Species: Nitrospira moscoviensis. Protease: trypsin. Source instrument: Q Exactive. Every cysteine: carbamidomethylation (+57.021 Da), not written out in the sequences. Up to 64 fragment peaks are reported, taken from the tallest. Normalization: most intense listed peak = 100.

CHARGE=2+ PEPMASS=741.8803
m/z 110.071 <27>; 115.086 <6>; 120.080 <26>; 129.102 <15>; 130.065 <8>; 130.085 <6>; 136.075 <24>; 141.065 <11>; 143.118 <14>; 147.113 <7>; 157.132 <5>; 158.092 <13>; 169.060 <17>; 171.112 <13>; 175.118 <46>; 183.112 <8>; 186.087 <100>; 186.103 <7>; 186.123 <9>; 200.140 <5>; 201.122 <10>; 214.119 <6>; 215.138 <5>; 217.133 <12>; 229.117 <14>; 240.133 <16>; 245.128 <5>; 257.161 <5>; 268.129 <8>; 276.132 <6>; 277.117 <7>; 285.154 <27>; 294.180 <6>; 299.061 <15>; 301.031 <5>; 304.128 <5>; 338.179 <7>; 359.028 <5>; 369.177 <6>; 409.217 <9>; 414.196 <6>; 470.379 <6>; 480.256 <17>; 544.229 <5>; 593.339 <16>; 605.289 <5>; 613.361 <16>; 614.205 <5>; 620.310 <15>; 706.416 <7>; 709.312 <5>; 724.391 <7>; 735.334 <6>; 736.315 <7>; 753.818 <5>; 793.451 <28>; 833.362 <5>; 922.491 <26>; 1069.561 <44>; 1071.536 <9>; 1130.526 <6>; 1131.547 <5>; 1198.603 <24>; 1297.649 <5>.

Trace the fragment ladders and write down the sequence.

A precursor at m/z 741.8803 with charge 2+ means a neutral mass of 1481.746 Da.

y ladder, starting at 19.018 for water plus a proton, read from the C-terminus:
y1 175.118: +156.100 = R
y2 338.179: +163.061 = Y
y3 409.217: +71.038 = A
y4 480.256: +71.039 = A
y5 593.339: +113.083 = L/I
y6 706.416: +113.077 = L/I
y7 793.451: +87.035 = S
y8 922.491: +129.040 = E
y9 1069.561: +147.070 = F
y10 1198.603: +129.042 = E
From the last y ion to the whole peptide (MH+): 284.15 = a gap, perhaps Q + R

b ladder, read from the N-terminal end, beginning with a proton (1.007):
b2 186.087: +185.080 = a gap, perhaps A + N, or G + Q
b3 285.154: +99.067 = V
b4 414.196: +129.042 = E

These steps get as far as <gap 185.080>VEFESLLAAYR, leaving the gaps open. L is written for L/I.

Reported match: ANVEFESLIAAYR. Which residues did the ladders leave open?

AN weighs 185.080, for the gap of 185.080.
Calculated mass 1481.751 Da; observed 1481.746 Da.

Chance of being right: 99%
Peak labels:
immonium F	120.080
immonium Y	136.075
a2	158.092
b2-NH3	169.060
y1	175.118
int. SL-H2O	183.112
b2	186.087
int. NV-CO	186.123
int. SL	201.122
int. NV	214.119
int. VE	229.117
a3	257.161
b3-NH3	268.129
int. EF	277.117
b3	285.154
y2	338.179
y3	409.217
b4	414.196
y4	480.256
y5	593.339
y6	706.416
y7	793.451
y8	922.491
y9	1069.561
y10	1198.603